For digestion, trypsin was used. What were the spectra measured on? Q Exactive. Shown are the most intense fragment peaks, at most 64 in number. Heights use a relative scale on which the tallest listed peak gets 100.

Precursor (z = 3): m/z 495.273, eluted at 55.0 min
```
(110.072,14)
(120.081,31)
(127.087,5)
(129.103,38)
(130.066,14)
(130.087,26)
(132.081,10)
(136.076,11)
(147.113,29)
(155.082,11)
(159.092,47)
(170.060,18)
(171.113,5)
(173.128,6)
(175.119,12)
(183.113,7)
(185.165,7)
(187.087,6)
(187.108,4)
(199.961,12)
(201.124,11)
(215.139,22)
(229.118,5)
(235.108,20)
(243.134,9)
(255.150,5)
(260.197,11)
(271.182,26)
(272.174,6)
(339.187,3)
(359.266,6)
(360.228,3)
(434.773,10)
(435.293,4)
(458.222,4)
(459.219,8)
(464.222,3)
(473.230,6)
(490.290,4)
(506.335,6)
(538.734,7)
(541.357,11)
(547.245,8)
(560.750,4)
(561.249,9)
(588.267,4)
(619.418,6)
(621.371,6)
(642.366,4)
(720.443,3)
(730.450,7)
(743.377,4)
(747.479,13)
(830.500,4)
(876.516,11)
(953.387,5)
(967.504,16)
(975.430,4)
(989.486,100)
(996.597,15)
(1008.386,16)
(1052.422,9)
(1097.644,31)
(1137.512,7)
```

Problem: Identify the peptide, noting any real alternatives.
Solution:
  EAWTQVIDLRPR | confident, 99%

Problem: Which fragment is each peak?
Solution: 175.119 -> y1; 272.174 -> y2; 541.357 -> y4; 271.182 -> y4²⁺; 434.773 -> y7²⁺; 996.597 -> y8; 1097.644 -> y9; 642.366 -> y10²⁺; 490.290 -> y8-NH3²⁺; 159.092 -> imm(W)
Probable co-eluting peptide: LEQLFVIK (2+, m/z 495.31): 147.113 -> y1; 243.134 -> b2; 260.197 -> y2; 359.266 -> y3; 506.335 -> y4; 619.418 -> y5; 747.479 -> y6; 876.516 -> y7